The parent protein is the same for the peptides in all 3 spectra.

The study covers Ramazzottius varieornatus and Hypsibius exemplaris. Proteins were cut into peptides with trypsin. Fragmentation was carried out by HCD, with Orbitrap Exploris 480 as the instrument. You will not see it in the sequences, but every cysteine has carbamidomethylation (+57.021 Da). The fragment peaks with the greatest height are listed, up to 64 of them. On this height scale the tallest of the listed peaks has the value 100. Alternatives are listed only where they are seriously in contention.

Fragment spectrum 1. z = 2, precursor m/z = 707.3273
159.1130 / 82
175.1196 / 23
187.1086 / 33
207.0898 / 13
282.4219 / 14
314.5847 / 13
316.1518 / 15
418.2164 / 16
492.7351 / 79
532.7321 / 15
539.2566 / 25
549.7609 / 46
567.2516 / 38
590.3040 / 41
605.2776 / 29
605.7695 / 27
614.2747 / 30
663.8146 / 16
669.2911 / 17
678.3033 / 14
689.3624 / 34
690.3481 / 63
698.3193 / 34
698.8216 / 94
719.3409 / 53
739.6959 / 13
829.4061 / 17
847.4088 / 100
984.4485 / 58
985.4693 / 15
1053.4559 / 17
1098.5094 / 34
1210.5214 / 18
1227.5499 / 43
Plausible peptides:
1. SVENHQETAGWR | very strong, 99%
Fragment annotation: 159.11 a(2), 175.12 y(1), 187.11 b(2), 316.15 b(3), 418.22 y(3), 492.74 y(8)++, 539.26 a(5), 549.76 y(9)++, 567.25 b(5), 590.30 y(5), 605.28 y(10)-H2O++, 605.77 y(10)-NH3++, 614.27 y(10)++, 663.81 y(11)++, 698.32 p-H2O++, 698.82 p-NH3++, 719.34 y(6), 829.41 y(7)-H2O, 847.41 y(7), 984.45 y(8), 1053.46 b(10), 1098.51 y(9), 1210.52 y(10)-NH3, 1227.55 y(10)

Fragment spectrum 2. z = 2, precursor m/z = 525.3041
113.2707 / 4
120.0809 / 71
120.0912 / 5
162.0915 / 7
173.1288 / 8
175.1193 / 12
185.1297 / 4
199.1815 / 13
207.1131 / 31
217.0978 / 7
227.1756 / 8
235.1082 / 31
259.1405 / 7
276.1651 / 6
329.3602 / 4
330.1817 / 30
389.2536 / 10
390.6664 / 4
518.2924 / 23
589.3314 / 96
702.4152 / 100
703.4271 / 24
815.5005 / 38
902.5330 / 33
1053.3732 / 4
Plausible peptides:
1. FSIIAELTR | very strong, 99%
Fragment annotation: 120.08 Imm-F, 175.12 y(1), 185.13 internal IA, 199.18 internal II-CO, 207.11 a(2), 217.10 b(2)-H2O, 227.18 internal II, 235.11 b(2), 259.14 y(2)-NH3, 276.17 y(2), 330.18 b(3)-H2O, 389.25 y(3), 518.29 y(4), 589.33 y(5), 702.42 y(6), 815.50 y(7), 902.53 y(8)

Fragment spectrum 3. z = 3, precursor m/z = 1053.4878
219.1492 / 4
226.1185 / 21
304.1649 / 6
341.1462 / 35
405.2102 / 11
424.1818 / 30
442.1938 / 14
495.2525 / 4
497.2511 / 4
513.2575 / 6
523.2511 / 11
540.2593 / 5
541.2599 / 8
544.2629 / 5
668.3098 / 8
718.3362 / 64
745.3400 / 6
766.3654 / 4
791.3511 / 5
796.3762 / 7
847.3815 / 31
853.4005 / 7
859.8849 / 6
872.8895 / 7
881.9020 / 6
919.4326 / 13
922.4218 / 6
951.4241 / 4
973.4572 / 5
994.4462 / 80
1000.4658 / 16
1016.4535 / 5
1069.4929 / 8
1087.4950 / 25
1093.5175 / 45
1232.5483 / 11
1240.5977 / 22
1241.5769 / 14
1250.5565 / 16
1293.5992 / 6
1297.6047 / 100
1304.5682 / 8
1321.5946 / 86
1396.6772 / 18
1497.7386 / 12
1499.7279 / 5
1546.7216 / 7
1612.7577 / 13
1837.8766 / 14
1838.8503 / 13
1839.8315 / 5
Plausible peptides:
1. AYPHAQQGFSYAPQDTVGFVFEPTDTER | very strong, 99%
Fragment annotation: 226.12 internal PQ, 304.16 y(2), 341.15 internal PQD, 405.21 y(3), 442.19 internal PQDT, 540.26 b(5), 541.26 internal PQDTV, 668.31 b(6), 718.34 y(6), 796.38 b(7), 847.38 y(7), 853.40 b(8), 872.89 b(16)-H2O++, 881.90 b(16)++, 919.43 y(16)++, 922.42 b(17)-H2O++, 951.42 b(18)-NH3++, 994.45 y(8), 1000.47 b(9), 1069.49 b(10)-H2O, 1087.50 b(10), 1093.52 y(9), 1232.55 b(11)-H2O, 1240.60 y(10), 1250.56 b(11), 1293.60 a(12), 1297.60 y(11), 1304.57 b(12)-NH3, 1321.59 b(12), 1396.68 y(12), 1497.74 y(13), 1546.72 b(14), 1612.76 y(14), 1837.88 y(16)

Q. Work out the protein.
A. PAW domain-containing protein (RvY_12540, A0A1D1VP15, Ramazzottius varieornatus).

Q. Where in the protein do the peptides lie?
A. AYPHAQQGFSYAPQDTVGFVFEPTDTER (90-117), SVENHQETAGWR (136-147), FSIIAELTR (242-250).

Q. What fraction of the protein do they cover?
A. The protein has 288 residues and they cover 49 of them (17%).